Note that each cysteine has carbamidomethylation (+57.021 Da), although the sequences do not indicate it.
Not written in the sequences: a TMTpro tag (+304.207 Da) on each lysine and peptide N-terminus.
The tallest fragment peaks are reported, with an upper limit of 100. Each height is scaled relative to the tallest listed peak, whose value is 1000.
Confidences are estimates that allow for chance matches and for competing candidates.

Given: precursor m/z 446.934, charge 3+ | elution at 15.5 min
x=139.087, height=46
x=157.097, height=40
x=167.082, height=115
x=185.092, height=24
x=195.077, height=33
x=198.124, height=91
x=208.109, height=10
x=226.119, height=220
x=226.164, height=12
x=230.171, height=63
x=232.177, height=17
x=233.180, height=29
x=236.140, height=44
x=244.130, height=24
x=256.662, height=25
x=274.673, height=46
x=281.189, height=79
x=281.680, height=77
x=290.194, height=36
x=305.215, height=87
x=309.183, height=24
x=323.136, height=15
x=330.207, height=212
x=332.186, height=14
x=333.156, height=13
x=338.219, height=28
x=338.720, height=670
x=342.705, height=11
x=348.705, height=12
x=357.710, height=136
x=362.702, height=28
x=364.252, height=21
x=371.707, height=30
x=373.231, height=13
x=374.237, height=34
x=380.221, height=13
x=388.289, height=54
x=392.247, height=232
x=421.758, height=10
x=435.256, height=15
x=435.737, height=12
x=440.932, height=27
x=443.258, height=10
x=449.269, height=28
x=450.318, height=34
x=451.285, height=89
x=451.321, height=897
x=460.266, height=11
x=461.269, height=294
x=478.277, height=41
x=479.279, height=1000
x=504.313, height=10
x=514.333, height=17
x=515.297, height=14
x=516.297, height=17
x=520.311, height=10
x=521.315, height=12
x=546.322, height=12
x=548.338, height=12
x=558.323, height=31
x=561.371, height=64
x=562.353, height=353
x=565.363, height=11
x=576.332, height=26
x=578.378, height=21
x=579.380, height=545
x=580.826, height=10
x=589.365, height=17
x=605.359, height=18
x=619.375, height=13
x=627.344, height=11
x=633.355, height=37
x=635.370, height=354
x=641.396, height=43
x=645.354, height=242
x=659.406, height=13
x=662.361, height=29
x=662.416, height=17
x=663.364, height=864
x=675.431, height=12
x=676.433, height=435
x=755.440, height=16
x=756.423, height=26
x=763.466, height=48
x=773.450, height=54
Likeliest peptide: SSPSPQK
Reliability: firm
PTMs: only the fixed ones | Chemical formula: C46[13C]14H101N11[15N]4O18 | Matched intensity: 84% | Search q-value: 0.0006 | Order not shown by the fragments: none
Fragment ions:
479.28: b2
451.32: y1
663.36: b4
338.72: y3^2
579.38: y2
676.43: y3
635.37: a4
562.35: y2-NH3
461.27: b2-H2O
645.35: b4-H2O
392.25: b1
226.12: int. PQ
330.21: y3-NH3^2
167.08: int. SP-H2O
198.12: int. PQ-CO
451.29: a2
305.22: tag ion
281.68: y2-NH3^2
561.37: y2-H2O
763.47: y4
157.10: int. SP-CO
290.19: y2^2
558.32: b3-H2O
440.93: parent-H2O^3
576.33: b3
185.09: int. SP
364.25: a1
659.41: y3-NH3
373.23: y4-H2O^2
548.34: a3
226.16: y1^2
421.76: y5-H2O^2

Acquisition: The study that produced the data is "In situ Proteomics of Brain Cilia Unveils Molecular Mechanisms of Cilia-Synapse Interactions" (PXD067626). Sample source (organism): Mus musculus. Recorded for this sample: extract: streptavidin-enriched biotinylated proteins; fraction: fraction 6. The protease used was trypsin. Dissociation method: HCD.